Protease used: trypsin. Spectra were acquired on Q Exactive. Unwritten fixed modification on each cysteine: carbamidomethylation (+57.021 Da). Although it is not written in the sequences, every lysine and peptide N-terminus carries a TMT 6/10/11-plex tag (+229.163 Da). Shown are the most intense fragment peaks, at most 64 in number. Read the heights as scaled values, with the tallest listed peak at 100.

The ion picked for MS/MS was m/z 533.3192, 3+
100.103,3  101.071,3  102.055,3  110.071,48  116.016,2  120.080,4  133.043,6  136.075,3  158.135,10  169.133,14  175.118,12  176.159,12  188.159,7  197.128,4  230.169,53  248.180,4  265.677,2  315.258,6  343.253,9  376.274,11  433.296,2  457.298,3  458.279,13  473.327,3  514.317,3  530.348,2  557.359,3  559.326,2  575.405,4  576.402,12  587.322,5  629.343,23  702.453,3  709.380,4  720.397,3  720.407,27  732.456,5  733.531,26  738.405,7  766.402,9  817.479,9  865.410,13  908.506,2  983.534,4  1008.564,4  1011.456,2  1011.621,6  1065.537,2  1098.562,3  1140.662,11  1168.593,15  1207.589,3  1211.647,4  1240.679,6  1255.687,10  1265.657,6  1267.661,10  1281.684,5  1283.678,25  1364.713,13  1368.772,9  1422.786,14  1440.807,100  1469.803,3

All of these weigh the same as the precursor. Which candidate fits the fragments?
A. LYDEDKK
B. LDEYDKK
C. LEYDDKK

Best fit: B
Number of matched b and y ions: 5 for A, 9 for B and 5 for C.

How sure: 0.90
Alternative assignments: IDEYDKK	0.10
Explained peaks under the best match:
102.055 immonium E
136.075 immonium Y
230.169 tag ion
315.258 a1+
343.253 b1+
376.274 y1+
458.279 b2+
559.326 a3+
587.322 b3+
733.531 y2+
865.410 b5+
1011.621 y4+
1140.662 y5+
1255.687 y6+